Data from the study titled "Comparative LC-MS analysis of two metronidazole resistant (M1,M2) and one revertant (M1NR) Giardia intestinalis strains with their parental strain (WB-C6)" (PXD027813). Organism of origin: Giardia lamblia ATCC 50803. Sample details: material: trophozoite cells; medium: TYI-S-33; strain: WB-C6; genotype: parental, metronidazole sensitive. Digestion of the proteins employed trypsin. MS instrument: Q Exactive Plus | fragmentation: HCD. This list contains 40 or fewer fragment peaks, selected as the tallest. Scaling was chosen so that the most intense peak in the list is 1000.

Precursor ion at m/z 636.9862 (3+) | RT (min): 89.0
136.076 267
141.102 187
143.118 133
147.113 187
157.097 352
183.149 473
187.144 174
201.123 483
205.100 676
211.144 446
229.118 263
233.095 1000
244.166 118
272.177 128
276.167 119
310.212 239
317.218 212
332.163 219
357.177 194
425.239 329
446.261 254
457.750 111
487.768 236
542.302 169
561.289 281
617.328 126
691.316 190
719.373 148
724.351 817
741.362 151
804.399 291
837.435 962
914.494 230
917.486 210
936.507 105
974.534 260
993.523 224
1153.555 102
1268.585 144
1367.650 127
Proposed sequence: TMVPIVDC(+57.02)GVIYDEGLK (99%)
Calculated monoisotopic mass: 1907.9373 Da
Matched intensity: 67%
Bond coverage: 13 of 16
Peptide ends: one end was not made by the enzyme
Residues whose order the peaks leave open: T1-M2, P4-I5, G15-L16
Marked peaks:
136.08: Imm-Y
147.11: y1
157.10: internal GV
183.15: internal PI-CO
205.10: a2
211.14: internal PI
233.10: b2
310.21: internal VPI
317.22: y3
332.16: b3
425.24: internal PIVD
446.26: y4
542.30: b5
561.29: y5
724.35: y6
837.44: y7
936.51: y8
993.52: y9
1153.56: y10
1268.59: y11
1367.65: y12